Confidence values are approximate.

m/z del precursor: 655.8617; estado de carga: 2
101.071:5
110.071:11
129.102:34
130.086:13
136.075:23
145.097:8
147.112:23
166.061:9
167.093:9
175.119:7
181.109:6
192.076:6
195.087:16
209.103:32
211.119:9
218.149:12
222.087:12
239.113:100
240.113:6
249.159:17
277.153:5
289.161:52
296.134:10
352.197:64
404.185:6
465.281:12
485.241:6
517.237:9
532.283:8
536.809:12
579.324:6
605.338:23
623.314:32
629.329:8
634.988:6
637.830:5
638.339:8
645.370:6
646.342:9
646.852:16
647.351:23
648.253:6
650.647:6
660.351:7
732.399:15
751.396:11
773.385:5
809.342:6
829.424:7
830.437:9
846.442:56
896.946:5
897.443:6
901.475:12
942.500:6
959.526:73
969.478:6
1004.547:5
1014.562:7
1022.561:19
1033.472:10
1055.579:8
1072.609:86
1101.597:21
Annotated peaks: 110.071: immonium H, 175.119: y1, 211.119: a2, 239.113: b2, 289.161: y2, 352.197: b3, 404.185: y3, 465.281: b4, 532.283: y4, 536.809: y9^2+, 579.324: b5, 605.338: y10^2+, 645.370: y5, 646.852: p-18^2+, 647.351: p-17^2+, 732.399: y6, 846.442: y7, 942.500: y8-17, 959.526: y8, 1004.547: b9-18, 1022.561: b9, 1055.579: y9-17, 1072.609: y9
Putative IDs:
1. THLINSIKDNR | almost certain
Modified residues: none
Calculated monoisotopic mass: 1309.7102 Da
Precursor error: -1.1 ppm
Matched intensity: 58%
Cleavages seen: 10 of 10
Measured neutral mass: 1309.709 Da

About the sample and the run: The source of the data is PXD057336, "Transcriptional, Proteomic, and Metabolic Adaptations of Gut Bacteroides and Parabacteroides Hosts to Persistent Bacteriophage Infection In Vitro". Digestion was done with trypsin. Instrument and fragmentation method: Orbitrap Exploris 480, HCD.